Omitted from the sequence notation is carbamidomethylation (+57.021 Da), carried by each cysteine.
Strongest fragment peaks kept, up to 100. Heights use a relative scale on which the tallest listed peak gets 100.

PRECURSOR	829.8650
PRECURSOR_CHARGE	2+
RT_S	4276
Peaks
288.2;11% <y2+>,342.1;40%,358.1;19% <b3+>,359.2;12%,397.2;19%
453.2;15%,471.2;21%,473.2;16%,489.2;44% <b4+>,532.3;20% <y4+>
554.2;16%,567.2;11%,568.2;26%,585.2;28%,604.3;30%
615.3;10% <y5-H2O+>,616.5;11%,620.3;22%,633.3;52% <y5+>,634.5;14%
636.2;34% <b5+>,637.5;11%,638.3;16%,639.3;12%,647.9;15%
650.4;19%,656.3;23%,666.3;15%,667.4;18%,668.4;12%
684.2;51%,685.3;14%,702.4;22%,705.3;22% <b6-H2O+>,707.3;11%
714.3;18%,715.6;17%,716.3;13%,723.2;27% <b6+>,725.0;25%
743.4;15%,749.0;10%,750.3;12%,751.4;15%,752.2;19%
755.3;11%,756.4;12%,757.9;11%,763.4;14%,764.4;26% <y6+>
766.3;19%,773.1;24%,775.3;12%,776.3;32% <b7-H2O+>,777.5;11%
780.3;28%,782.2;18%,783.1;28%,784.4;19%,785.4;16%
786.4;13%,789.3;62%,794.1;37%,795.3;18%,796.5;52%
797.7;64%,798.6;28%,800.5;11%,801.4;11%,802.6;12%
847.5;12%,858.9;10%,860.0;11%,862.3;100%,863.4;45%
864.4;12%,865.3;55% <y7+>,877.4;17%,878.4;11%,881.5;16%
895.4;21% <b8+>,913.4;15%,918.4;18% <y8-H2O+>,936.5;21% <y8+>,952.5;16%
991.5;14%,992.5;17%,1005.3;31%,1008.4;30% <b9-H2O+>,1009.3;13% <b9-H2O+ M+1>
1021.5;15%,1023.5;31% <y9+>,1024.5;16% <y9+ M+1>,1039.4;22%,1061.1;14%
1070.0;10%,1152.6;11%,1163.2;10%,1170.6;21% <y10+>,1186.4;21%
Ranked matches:
1) [Gln->pyro-Glu]-QVM[Oxidation]MFSATMTDELR (60%)
2) [Gln->pyro-Glu]-QVMM[Oxidation]FSATMTDELR (40%)
The peaks do not settle the modification site.
Species: Trypanosoma cruzi
Precursor neutral mass: 1657.715 Da

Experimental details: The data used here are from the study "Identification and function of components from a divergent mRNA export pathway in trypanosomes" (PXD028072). The sample is from Trypanosoma cruzi Dm28c. Proteins were cut into peptides with trypsin. The instrument was LTQ Orbitrap XL ETD. Fragment m/z values are accurate only to about 0.5.